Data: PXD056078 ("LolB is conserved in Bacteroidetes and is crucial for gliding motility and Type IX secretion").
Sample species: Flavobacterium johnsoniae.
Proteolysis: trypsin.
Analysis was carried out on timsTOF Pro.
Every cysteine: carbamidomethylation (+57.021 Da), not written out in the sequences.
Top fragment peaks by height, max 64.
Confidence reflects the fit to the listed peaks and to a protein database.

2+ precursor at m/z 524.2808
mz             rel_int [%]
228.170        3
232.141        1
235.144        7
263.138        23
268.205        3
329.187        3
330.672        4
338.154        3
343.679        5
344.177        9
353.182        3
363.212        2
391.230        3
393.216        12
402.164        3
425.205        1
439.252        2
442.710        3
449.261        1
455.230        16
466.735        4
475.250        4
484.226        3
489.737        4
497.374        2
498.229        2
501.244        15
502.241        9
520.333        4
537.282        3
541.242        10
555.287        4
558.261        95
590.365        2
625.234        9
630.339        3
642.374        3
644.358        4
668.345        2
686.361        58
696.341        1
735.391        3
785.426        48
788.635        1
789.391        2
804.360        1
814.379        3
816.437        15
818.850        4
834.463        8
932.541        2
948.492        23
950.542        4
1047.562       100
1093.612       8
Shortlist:
#1 VYVKGPGN[Deamidated]GR (0.95)
Mods: deamidation on N8; Theoretical neutral mass: 1046.5509 Da; Matched intensity: 73%; Backbone bonds with an ion: 6 of 9; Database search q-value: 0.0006; From protein: Small ribosomal subunit protein uS11 (rpsK, A5FN17); Position in protein: 82-91
Fragment assignments:
1047.56 prec
558.26 y(6)
686.36 y(7)
785.43 y(8)
948.49 y(9)
263.14 b(2)
816.44 b(8)
501.24 y(5)
393.22 y(8)++
541.24 y(6)-NH3
235.14 a(2)
343.68 y(7)++
228.17 int VK
232.14 y(2)